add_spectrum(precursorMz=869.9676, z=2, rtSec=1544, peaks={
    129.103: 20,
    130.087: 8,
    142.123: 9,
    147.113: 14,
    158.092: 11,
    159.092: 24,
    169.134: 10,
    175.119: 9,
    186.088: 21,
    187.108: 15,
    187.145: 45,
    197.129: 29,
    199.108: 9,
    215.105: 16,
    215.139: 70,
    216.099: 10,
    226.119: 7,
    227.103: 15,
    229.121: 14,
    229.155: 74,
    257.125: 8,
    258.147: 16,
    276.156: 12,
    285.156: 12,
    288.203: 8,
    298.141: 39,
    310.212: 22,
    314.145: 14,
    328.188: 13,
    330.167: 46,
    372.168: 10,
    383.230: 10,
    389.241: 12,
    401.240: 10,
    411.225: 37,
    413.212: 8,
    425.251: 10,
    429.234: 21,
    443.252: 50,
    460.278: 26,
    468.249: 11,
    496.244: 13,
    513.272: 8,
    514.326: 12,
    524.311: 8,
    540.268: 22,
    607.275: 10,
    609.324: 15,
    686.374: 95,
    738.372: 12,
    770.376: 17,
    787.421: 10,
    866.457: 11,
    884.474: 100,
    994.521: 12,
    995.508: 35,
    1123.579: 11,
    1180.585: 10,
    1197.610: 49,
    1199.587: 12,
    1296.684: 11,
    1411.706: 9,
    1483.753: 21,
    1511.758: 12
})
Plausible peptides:
- LTLDVGQQPTPEALEK (99%)
Calculated mass: 1737.9149 Da
Precursor error: +3.3 ppm
Share of listed intensity explained: 77%
Bond coverage: 11 of 15
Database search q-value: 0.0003
From protein: ATP-citrate lyase, beta subunit (aclB, A0A0K2G827)
Location: 138-153
Precursor neutral mass: 1737.921 Da
Residues the ladder does not order: L1-T2, G6-Q8, P11-E12
What each peak is: {"884.474": "y8+", "686.374": "y6+", "215.139": "b2+", "443.252": "b4+", "1197.610": "y11+", "330.167": "int. TLD", "187.145": "a2+", "298.141": "int. PEA", "411.225": "int. PEAL", "995.508": "y9-NH3+", "197.129": "b2-H2O+", "460.278": "y4+", "310.212": "b3-H2O+", "540.268": "int. PEALE", "429.234": "int. TLDV", "186.088": "int. GQ", "129.103": "y1-H2O+", "258.147": "y2-H2O+", "215.105": "int. DV", "609.324": "int. PTPEAL", "187.108": "int. DV-CO", "227.103": "int. PE", "229.121": "int. LD", "147.113": "y1+", "314.145": "int. GQQ", "328.188": "int. LDV", "496.244": "int. PTPEA", "994.521": "y9-H2O+", "389.241": "y3+", "285.156": "int. VGQ", "276.156": "y2+", "158.092": "int. GQ-CO", "866.457": "y8-H2O+", "1296.684": "y12+", "787.421": "y7+", "1180.585": "y11-NH3+", "1411.706": "y13+", "199.108": "int. PT", "413.212": "int. VGQQ", "130.087": "y1-NH3+", "524.311": "b5-H2O+", "257.125": "int. QQ", "226.119": "int. QP"}

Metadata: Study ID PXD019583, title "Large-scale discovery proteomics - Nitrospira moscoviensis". The sample is from Nitrospira moscoviensis. Conditions of this sample: strain: M-1; genome: NZ_CP011801.1; material: cells; medium: NOB mineral salts medium with nitrite; setting: membrane bioreactor, steady state; extract: membrane protein fraction (DDM solubilised). Cleaved with trypsin. Recorded on Q Exactive.